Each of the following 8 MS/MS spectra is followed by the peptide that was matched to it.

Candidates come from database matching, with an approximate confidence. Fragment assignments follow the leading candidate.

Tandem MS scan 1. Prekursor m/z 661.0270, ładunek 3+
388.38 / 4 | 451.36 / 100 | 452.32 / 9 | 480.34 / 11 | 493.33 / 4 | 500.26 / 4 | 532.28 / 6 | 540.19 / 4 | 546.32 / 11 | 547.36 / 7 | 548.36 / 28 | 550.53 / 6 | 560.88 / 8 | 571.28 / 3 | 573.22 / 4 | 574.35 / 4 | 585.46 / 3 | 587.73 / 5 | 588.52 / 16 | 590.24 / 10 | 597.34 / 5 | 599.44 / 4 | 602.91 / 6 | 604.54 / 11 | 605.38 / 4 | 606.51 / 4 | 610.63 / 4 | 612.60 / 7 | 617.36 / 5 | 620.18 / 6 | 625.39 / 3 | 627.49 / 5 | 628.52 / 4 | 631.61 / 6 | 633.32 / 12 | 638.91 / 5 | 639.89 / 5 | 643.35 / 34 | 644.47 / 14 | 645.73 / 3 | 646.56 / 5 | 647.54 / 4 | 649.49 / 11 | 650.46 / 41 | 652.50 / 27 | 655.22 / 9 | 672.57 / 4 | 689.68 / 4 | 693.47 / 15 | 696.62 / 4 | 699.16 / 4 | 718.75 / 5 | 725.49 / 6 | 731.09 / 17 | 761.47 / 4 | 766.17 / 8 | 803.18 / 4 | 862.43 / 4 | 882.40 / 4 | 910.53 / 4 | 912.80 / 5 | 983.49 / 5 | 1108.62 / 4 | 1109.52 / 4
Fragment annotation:
  451.36 y1
  452.32 y1 isotope
  480.34 b7++
  588.52 y2
  604.54 b3 or y7++
  655.22 precursor-H2O+++
  766.17 b11++
  1108.62 b8
Proposed sequence: [+304.2071]-IADLGNAC[+45.9877]WVHK[+304.2071] (90%)
PTMs: a TMTpro tag on the N-terminus, methylthio (MMTS) blocking on C8 and a TMTpro tag on K12 | Theoretical neutral mass: 1980.0571 Da | Explained intensity: 28% | Bonds covered: 4 of 11

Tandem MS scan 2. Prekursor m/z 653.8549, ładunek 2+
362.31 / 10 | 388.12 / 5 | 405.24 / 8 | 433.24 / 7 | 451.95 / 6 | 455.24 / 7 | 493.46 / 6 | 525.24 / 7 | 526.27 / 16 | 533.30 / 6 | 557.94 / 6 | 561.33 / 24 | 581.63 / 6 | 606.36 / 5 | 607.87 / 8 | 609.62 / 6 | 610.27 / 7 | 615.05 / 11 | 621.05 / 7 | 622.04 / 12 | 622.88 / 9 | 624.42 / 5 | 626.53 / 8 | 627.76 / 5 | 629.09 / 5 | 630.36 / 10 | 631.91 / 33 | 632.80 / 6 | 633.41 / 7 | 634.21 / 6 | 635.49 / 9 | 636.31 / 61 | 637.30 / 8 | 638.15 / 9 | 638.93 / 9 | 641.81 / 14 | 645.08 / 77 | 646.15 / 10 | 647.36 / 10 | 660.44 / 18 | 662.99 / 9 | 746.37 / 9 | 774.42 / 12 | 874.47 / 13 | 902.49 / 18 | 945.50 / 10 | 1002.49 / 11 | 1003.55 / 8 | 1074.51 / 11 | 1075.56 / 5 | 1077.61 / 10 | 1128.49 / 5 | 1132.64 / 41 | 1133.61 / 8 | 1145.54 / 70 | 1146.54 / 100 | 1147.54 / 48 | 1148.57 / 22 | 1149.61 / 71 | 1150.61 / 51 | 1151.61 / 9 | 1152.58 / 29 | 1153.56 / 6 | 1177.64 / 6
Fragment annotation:
  362.31 b1
  388.12 y3-NH3
  405.24 y3
  433.24 b2
  561.33 b3
  630.36 y5-NH3
  645.08 precursor-H2O++
  647.36 y5
  660.44 b4
  746.37 y6
  774.42 b5
  874.47 y7
  902.49 b6
  945.50 y8
  1003.55 b7
  1132.64 b8
  1133.61 b8 isotope
Proposed sequence: [+304.2071]-GAQVNQTER (99%)
PTMs: a TMTpro tag on the N-terminus | Theoretical neutral mass: 1305.6962 Da | Explained intensity: 27% | Bonds covered: 8 of 8 | Protein: Breast cancer anti-estrogen resistance protein 3 (BCAR3, O75815) | Species: Homo sapiens

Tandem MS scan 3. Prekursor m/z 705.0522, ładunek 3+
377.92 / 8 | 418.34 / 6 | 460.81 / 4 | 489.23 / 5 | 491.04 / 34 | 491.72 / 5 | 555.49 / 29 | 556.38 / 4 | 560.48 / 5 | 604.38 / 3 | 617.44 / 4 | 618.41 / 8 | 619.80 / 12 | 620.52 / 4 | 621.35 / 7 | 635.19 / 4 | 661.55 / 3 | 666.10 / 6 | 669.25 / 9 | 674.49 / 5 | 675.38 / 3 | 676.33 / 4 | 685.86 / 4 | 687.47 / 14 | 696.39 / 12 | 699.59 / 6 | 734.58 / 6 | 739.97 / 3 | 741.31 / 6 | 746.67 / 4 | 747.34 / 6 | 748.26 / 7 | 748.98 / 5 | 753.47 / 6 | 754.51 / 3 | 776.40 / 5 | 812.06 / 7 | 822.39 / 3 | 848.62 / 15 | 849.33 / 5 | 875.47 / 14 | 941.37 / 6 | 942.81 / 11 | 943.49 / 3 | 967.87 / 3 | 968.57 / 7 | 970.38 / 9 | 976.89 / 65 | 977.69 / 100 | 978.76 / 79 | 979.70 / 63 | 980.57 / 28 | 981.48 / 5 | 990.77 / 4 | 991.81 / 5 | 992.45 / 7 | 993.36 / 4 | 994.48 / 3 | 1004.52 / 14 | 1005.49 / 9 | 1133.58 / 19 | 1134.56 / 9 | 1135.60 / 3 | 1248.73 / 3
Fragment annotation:
  377.92 y3++
  418.34 b1
  491.04 y5++
  555.49 y6++
  618.41 b3
  619.80 y7++
  848.62 y11++
  875.47 b5
  970.38 b11++
  980.57 y5
  981.48 y5 isotope
  1004.52 b6
  1005.49 b6 isotope
  1133.58 b7
  1134.56 b7 isotope
Proposed sequence: [+304.2071]-LAEQEEEPEK[+304.2071]FR (99%)
PTMs: a TMTpro tag on the N-terminus and a TMTpro tag on K10 | Theoretical neutral mass: 2112.1348 Da | Explained intensity: 29% | Bonds covered: 7 of 11 | Protein: TBC1 domain family member 8 (TBC1D8, O95759) | Species: Homo sapiens

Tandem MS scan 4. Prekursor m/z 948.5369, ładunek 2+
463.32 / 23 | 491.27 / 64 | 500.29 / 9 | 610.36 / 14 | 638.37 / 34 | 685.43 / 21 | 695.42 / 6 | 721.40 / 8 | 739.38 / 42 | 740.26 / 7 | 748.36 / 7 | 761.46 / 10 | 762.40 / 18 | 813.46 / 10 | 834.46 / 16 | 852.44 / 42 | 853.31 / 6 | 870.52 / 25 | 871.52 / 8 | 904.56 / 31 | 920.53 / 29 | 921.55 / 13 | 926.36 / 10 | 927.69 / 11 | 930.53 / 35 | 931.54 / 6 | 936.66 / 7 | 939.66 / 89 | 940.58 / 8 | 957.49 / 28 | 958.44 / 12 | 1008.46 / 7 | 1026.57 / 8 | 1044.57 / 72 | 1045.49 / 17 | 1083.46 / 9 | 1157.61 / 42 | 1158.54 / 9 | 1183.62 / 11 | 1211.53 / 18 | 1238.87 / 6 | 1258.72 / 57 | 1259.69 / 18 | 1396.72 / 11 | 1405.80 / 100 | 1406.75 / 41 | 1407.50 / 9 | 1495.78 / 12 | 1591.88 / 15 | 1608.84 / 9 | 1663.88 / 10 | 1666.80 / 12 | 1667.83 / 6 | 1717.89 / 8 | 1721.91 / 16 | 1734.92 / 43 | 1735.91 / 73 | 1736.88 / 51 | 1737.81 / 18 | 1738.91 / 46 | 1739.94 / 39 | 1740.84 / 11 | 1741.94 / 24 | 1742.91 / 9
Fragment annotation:
  463.32 a1
  491.27 b1
  500.29 y4
  610.36 a2 or y5-H2O
  638.37 b2
  685.43 y6
  721.40 b3-H2O
  739.38 b3
  740.26 b3 isotope
  813.46 y7
  834.46 b4-H2O
  852.44 b4
  853.31 b4 isotope
  870.52 y8
  871.52 y8 isotope
  939.66 precursor-H2O++
  957.49 y9
  958.44 y9 isotope
  1008.46 b6-H2O
  1026.57 b6
  1044.57 y10
  1045.49 y10 isotope
  1083.46 b7
  1157.61 y11
  1158.54 y11 isotope
  1183.62 a8
  1211.53 b8
  1258.72 y12
  1259.69 y12 isotope
  1396.72 b10
  1405.80 y13
  1406.75 y13 isotope
  1495.78 b11
  1591.88 b12-NH3
  1608.84 b12
  1721.91 b13
Proposed sequence: [+304.2071]-WFTLSSGQGQVLLR (99%)
PTMs: a TMTpro tag on the N-terminus | Theoretical neutral mass: 1895.0590 Da | Explained intensity: 63% | Bonds covered: 12 of 13 | Protein: Extended synaptotagmin-1 (ESYT1, Q9BSJ8) | Species: Homo sapiens

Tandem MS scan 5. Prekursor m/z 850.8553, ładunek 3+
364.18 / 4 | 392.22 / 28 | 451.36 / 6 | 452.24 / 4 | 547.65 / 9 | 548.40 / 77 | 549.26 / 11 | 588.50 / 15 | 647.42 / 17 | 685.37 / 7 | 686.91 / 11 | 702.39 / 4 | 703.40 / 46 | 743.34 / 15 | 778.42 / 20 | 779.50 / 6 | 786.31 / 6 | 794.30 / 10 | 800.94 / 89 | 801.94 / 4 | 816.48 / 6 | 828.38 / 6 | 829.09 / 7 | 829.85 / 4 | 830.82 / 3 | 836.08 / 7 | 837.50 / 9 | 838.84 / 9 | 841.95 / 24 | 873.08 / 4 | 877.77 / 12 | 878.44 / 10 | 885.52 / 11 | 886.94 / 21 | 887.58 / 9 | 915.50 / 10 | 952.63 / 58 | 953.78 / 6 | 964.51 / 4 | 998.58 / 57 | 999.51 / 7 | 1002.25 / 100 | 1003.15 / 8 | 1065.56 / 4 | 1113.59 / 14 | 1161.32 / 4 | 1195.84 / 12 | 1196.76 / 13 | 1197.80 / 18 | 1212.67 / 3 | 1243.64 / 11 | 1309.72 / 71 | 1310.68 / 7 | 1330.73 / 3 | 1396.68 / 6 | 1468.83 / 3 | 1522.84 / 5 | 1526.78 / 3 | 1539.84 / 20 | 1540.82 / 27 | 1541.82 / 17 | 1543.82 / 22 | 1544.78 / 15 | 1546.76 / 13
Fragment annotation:
  451.36 y1
  548.40 y2 or b2
  647.42 y3 or b3
  686.91 b7++
  743.34 b8++
  778.42 y4
  779.50 y4 isotope
  794.30 b9++
  837.50 b10++
  877.77 y5
  886.94 b11++
  952.63 y12++ or b12++
  964.51 y6
  1002.25 y13++ or b13++
  1065.56 y7
Proposed sequence: [+304.2071]-QDVPK[+304.2071]PVLTSVMVPK[+304.2071] (99%)
PTMs: a TMTpro tag on the N-terminus, a TMTpro tag on K5 and a TMTpro tag on K15 | Theoretical neutral mass: 2549.5437 Da | Explained intensity: 35% | Bonds covered: 6 of 14 | Protein: Death-inducer obliterator 1 (DIDO1, Q9BTC0) | Species: Homo sapiens

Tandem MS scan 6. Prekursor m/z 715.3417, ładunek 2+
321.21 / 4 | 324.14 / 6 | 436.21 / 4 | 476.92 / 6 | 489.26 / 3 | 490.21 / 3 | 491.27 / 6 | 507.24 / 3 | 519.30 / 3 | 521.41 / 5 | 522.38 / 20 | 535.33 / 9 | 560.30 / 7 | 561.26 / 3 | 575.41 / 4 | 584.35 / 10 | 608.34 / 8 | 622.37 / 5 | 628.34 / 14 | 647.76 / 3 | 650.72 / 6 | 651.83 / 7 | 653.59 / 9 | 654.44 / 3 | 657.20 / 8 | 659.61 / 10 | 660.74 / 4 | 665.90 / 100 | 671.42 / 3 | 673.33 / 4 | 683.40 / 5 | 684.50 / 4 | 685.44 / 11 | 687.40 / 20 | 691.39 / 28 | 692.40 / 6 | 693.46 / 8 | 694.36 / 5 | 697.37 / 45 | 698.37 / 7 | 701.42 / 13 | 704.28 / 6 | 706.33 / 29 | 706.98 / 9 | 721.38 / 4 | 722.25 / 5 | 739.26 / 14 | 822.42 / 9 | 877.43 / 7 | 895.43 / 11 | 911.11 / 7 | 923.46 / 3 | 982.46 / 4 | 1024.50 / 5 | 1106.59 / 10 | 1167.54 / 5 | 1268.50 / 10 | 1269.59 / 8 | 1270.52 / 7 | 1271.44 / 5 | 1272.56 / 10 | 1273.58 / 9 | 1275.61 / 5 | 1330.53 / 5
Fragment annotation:
  324.14 y2
  436.21 y3-NH3
  491.27 a2
  519.30 b2
  673.33 b4-H2O
  691.39 b4
  692.40 b4 isotope
  706.33 precursor-H2O++
  721.38 y6-H2O
  722.25 y6-NH3
  739.26 y6
  1024.50 y9
  1106.59 b8
Proposed sequence: [+304.2071]-TLGDQTGEC[+45.9877]R (90%)
PTMs: a TMTpro tag on the N-terminus and methylthio (MMTS) blocking on C9 | Theoretical neutral mass: 1428.6662 Da | Explained intensity: 20% | Bonds covered: 4 of 9 | Protein: Tetratricopeptide repeat protein 28 (TTC28, Q96AY4) | Species: Homo sapiens

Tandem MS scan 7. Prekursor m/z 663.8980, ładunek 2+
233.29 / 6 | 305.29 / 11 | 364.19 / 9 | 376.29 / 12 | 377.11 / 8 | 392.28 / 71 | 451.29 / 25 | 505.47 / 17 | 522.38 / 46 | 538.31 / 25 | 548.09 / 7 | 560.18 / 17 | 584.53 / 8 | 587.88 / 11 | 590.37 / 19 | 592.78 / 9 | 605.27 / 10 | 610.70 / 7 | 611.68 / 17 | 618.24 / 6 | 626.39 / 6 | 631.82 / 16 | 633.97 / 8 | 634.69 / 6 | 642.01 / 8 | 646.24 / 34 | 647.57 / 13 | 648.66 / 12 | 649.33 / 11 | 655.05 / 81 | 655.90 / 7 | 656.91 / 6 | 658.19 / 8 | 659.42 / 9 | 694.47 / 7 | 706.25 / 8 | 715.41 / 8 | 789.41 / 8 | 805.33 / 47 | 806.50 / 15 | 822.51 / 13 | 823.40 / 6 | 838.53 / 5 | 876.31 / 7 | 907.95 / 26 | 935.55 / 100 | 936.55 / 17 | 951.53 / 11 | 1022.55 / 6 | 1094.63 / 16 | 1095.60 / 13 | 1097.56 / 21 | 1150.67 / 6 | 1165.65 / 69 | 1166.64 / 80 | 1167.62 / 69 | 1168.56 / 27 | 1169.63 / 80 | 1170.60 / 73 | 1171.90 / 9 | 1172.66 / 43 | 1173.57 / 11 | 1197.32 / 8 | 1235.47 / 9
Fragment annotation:
  364.19 a1
  392.28 b1
  451.29 y1
  538.31 y2
  590.37 b3
  649.33 y3-NH3
  655.05 precursor-H2O++
  789.41 b5
  838.53 y5
  935.55 y6
  936.55 y6 isotope
Proposed sequence: [+304.2071]-SPTAQSK[+304.2071] (95%)
PTMs: a TMTpro tag on the N-terminus and a TMTpro tag on K7 | Theoretical neutral mass: 1325.7800 Da | Explained intensity: 27% | Bonds covered: 5 of 6 | Protein: Roundabout homolog 1 (ROBO1, Q9Y6N7) | Species: Homo sapiens

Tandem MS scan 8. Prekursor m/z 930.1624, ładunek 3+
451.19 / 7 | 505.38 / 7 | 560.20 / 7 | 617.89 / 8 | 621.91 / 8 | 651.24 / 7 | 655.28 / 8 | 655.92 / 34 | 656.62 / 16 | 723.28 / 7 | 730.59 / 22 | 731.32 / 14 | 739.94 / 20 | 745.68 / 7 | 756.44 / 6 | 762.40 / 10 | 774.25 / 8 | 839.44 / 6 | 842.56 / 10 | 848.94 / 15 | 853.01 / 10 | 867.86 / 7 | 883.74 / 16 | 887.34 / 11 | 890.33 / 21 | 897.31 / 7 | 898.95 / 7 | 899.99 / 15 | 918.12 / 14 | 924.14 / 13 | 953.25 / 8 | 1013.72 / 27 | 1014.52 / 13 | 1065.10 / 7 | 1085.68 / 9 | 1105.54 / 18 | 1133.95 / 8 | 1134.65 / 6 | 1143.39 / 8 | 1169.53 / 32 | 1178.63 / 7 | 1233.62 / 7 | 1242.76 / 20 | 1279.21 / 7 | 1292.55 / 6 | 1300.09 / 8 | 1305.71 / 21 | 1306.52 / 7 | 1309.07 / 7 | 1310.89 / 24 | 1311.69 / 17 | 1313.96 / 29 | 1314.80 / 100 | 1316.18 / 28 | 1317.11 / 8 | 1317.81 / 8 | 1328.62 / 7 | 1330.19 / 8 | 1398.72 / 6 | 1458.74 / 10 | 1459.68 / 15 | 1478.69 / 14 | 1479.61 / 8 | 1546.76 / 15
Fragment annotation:
  451.19 y1
  505.38 b2
  621.91 b10++
  655.92 y6++
  730.59 y7++
  731.32 b12-NH3++ or b12-H2O++
  739.94 b12++
  762.40 b4
  842.56 y9++
  883.74 y2
  890.33 b6
  924.14 precursor-H2O+++
  953.25 b16++
  1085.68 y4
  1105.54 b9
  1169.53 b17++
  1242.76 b10
  1310.89 y6
  1459.68 y7
  1478.69 b12
  1479.61 b12 isotope
  1546.76 y8
Proposed sequence: [+304.2071]-SLQEGATGGHSC[+45.9877]PQAMK[+304.2071]K[+304.2071] (99%)
PTMs: a TMTpro tag on the N-terminus, methylthio (MMTS) blocking on C12, a TMTpro tag on K17 and a TMTpro tag on K18 | Theoretical neutral mass: 2787.4652 Da | Explained intensity: 39% | Bonds covered: 10 of 17 | Protein: ALK tyrosine kinase receptor (ALK, Q9UM73) | Species: Homo sapiens

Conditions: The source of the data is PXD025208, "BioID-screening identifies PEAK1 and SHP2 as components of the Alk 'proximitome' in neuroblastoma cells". Organism: Homo sapiens. Experimental condition: strain: neuroblastoma cell line expressing inducible ALK-BirA*; material: cells; extract: streptavidin pull-down of biotinylated proteins. The proteins were cleaved with trypsin. The peptide ions were fragmented by CID; the mass spectrometer was Orbitrap Fusion Lumos. Fragments were measured at unit resolution, so match them within 0.5 m/z.